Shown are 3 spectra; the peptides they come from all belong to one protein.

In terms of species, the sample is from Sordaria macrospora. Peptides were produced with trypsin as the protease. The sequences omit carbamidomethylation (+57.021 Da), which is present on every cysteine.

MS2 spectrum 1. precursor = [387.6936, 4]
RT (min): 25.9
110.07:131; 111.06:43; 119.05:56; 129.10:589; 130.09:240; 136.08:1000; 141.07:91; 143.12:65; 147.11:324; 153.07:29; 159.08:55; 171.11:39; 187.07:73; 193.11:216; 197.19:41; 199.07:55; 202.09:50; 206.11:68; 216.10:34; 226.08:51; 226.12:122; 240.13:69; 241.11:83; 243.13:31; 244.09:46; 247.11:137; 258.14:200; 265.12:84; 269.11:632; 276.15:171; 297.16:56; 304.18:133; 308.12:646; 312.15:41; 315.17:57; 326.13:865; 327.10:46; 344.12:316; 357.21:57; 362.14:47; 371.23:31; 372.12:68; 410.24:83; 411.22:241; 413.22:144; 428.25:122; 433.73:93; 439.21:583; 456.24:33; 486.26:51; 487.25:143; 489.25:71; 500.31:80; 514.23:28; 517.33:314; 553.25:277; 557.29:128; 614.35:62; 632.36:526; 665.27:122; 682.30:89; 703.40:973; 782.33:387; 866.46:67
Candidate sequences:
* HMGLNEYADKIEK (high)
Peak assignments: 129.10 y1-H2O, 130.09 y1-NH3, 136.08 imm(Y), 143.12 int GL-CO, 147.11 y1, 159.08 int AD-CO, 171.11 int GL, 187.07 int AD, 216.10 int NE-CO, 226.08 int NE-H2O, 241.11 a2, 243.13 int IE, 244.09 int NE, 258.14 y2-H2O, 269.11 b2, 276.15 y2, 308.12 b3-H2O, 315.17 int ADK, 326.13 b3, 357.21 int DKI, 371.23 y3-H2O, 411.22 a4, 428.25 int ADKI, 433.73 y7++, 439.21 b4, 486.26 int DKIE, 489.25 y8-H2O++, 500.31 y4-NH3, 517.33 y4, 553.25 b5, 614.35 y5-H2O, 632.36 y5, 665.27 b6-NH3, 682.30 b6, 703.40 y6, 866.46 y7

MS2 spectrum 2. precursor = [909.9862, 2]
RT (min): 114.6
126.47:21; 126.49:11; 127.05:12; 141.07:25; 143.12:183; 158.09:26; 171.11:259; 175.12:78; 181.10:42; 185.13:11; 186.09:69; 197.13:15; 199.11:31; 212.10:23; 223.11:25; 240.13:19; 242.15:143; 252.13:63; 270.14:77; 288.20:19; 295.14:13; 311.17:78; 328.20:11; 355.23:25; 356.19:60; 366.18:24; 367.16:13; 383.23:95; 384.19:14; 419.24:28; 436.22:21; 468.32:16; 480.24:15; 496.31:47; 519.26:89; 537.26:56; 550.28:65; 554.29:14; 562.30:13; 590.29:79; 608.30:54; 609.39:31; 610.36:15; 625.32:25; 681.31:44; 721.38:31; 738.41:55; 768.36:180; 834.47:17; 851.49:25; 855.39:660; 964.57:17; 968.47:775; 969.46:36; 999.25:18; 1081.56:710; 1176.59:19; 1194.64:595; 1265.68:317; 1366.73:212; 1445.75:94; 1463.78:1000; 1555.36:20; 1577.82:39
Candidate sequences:
* GLANPTALLLSSMMMLR (high)
Peak assignments: 143.12 a2, 158.09 y1-NH3, 171.11 b2, 175.12 y1, 181.10 int PT-H2O, 185.13 int LA, 186.09 int AN, 199.11 int PT, 212.10 int NP, 242.15 b3, 252.13 int PTA-H2O, 270.14 int PTA, 288.20 y2, 328.20 a4, 356.19 b4, 383.23 int PTAL, 384.19 int ANPT, 419.24 y3, 436.22 b5-NH3, 496.31 int PTALL, 537.26 b6-NH3, 550.28 y4, 554.29 b6, 608.30 b7-NH3, 609.39 int PTALLL, 625.32 b7, 681.31 y5, 721.38 b8-NH3, 738.41 b8, 768.36 y6, 834.47 b9-NH3, 851.49 b9, 855.39 y7, 964.57 b10, 968.47 y8, 1081.56 y9, 1194.64 y10, 1265.68 y11, 1366.73 y12, 1445.75 y13-H2O, 1463.78 y13, 1577.82 y14

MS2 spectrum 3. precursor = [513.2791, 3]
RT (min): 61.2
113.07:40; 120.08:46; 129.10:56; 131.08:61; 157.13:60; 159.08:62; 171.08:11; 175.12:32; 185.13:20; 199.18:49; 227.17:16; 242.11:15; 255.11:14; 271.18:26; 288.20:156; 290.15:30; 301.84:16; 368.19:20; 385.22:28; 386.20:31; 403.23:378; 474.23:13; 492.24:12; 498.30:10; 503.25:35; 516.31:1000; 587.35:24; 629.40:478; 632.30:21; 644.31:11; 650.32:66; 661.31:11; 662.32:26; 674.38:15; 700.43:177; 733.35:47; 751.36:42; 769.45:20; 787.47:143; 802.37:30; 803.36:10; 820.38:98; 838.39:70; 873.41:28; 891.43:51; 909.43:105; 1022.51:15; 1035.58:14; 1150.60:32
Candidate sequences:
* ASTKDFTSAIIDRL (high)
Peak assignments: 120.08 imm(F), 131.08 a2, 157.13 int AI-CO, 159.08 b2, 185.13 int AI, 199.18 int II-CO, 227.17 int II, 242.11 b3-H2O, 271.18 y2-NH3, 288.20 y2, 385.22 y3-H2O, 386.20 y3-NH3, 403.23 y3, 492.24 int TKDF, 498.30 y4-H2O, 503.25 b5, 516.31 y4, 629.40 y5, 632.30 b6-H2O, 650.32 b6, 700.43 y6, 733.35 b7-H2O, 751.36 b7, 769.45 y7-H2O, 787.47 y7, 820.38 b8-H2O, 838.39 b8, 891.43 b9-H2O, 909.43 b9, 1022.51 b10, 1035.58 y9, 1150.60 y10

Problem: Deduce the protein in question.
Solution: Isocitrate dehydrogenase [NAD] subunit 2, mitochondrial (SMACR_00855, A0A8S9A8N9).

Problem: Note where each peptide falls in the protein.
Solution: GLANPTALLLSSMMMLR (317-333), HMGLNEYADKIEK (334-346), ASTKDFTSAIIDRL (366-379).

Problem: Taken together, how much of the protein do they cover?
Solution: 44/379 residues (12%).